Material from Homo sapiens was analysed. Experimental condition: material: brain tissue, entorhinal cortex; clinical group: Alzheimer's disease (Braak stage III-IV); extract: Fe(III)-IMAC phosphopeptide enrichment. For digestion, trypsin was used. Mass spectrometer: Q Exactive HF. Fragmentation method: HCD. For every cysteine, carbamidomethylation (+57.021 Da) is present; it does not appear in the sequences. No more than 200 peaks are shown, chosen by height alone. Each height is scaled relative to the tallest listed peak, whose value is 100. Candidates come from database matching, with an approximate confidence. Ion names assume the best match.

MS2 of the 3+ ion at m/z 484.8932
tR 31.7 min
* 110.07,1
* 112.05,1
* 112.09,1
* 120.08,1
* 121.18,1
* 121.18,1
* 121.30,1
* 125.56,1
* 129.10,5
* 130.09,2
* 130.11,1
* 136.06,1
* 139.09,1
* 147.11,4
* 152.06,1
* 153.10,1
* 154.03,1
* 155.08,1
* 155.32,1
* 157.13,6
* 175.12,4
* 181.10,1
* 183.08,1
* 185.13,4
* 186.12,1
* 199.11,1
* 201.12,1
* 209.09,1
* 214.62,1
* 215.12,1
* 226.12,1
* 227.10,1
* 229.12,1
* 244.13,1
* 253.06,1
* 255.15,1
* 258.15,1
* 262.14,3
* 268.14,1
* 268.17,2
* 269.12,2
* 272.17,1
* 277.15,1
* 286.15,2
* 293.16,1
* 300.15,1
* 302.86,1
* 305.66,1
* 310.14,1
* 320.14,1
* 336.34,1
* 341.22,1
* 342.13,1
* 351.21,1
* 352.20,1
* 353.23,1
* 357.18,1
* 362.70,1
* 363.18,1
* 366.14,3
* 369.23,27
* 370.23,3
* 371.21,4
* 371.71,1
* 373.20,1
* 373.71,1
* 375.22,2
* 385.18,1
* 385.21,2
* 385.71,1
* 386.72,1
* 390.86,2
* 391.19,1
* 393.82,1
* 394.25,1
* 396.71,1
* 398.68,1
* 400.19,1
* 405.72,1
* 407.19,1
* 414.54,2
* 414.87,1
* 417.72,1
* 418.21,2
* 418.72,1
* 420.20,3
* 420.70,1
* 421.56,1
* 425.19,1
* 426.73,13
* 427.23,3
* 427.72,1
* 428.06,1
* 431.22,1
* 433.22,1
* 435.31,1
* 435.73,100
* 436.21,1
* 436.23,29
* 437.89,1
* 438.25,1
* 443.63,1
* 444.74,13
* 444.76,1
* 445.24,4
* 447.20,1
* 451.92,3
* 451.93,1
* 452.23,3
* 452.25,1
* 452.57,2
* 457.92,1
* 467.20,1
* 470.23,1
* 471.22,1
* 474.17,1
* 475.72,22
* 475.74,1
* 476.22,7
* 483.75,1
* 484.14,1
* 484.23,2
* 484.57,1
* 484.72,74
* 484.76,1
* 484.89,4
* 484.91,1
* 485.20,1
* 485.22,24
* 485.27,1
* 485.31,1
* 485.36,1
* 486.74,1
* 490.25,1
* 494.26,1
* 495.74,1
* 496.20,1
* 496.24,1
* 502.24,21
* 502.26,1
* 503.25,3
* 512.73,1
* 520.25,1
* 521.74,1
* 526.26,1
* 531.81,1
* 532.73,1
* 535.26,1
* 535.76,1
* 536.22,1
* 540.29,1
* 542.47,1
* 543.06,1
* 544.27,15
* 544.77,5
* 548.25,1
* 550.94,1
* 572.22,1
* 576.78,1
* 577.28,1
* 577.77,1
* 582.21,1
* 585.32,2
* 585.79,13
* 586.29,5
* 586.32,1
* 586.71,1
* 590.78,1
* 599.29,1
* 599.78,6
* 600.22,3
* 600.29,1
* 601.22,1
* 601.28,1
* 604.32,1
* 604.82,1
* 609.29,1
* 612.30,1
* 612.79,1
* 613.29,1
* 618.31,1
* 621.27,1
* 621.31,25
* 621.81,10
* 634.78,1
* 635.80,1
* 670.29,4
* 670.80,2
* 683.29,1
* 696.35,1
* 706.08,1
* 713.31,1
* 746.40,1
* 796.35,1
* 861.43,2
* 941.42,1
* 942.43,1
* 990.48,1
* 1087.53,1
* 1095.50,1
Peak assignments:
* 147.11 = y1 +K
* 262.14 = y2 +D
* 375.22 = y3 +I
* 490.25 = y4 +D
* 618.31 = y5 +Q
* 746.40 = y6 +K
* 373.71 = y6 2+
* 861.43 = y7 +D
* 431.22 = y7 2+
* 990.48 = y8 +E
* 495.74 = y8 2+
* 1087.53 = y9 +P
* 544.27 = y9 2+
* 363.18 = y9 3+
* 634.78 = y10 2+ +T[+79.9663]
* 670.29 = y11 2+ +A
* 447.20 = y11 3+
* 185.13 = b2 +LA
* 366.14 = b3 +T[+79.9663]
* 129.10 = y1-H2O
* 130.09 = y1-NH3
* 244.13 = y2-H2O
* 486.74 = y8-H2O 2+
* 535.26 = y9-H2O 2+
* 585.79 = y10-H3PO4 2+
* 621.31 = y11-H3PO4 2+
* 268.17 = b3-H3PO4
* 494.26 = b5-H3PO4
* 609.29 = b6-H3PO4
* 157.13 = a2
* 452.23 = precursor-H3PO4 3+
* 484.89 = precursor 3+
* 342.13 = PED internal
* 357.18 = QDI internal
* 470.23 = PEDK internal
* 485.27 = KQDI internal
* 713.31 = PEDKQD internal
* 130.11 = y1-H2O M+1
* 452.57 = precursor-H3PO4 3+ M+1
* 496.24 = y8 2+ M+1
* 535.76 = y9-H2O 2+ M+1
* 544.77 = y9 2+ M+1
* 586.29 = y10-H3PO4 2+ M+1
* 621.81 = y11-H3PO4 2+ M+1
* 670.80 = y11 2+ M+1
Assignment: LAT[+79.9663]PEDKQDIDK - 99%
Mods: phosphorylation on T3; Chemical formula: C58H98N15O26P; Calculated monoisotopic mass: 1451.6545 Da; Precursor error: +2.2 ppm; Explained intensity: 23%; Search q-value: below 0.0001; From protein: Septin-5 (SEPTIN5, Q99719); Stretches of unproven order: none